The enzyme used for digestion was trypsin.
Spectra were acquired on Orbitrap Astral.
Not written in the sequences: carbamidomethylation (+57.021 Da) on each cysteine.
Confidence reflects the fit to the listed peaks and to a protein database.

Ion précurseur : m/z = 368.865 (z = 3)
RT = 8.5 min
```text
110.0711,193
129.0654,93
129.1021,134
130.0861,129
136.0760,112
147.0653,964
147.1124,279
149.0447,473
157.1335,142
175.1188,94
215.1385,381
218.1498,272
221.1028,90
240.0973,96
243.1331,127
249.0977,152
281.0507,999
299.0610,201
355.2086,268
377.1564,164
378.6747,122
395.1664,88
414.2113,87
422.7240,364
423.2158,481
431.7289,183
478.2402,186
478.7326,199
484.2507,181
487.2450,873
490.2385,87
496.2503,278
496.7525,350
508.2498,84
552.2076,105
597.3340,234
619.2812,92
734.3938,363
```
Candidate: LEQHLEHAK, 99%
Modifications: none
Formula: C48H77N15O15
Matched intensity: 53%
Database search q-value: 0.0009
Stretches of unproven order: none
Fragment annotation:
  110.0711 imm(H)
  129.1021 y1-H2O
  130.0861 y1-NH3
  147.1124 y1
  215.1385 a2
  218.1498 y2
  243.1331 b2
  355.2086 y3
  377.1564 internal EQH-H2O
  395.1664 internal EQH
  422.7240 y7-H2O++
  423.2158 y7-NH3++
  431.7289 y7++
  484.2507 y4
  487.2450 y8-H2O++
  490.2385 b4-H2O
  496.2503 y8++
  508.2498 b4
  597.3340 y5
  734.3938 y6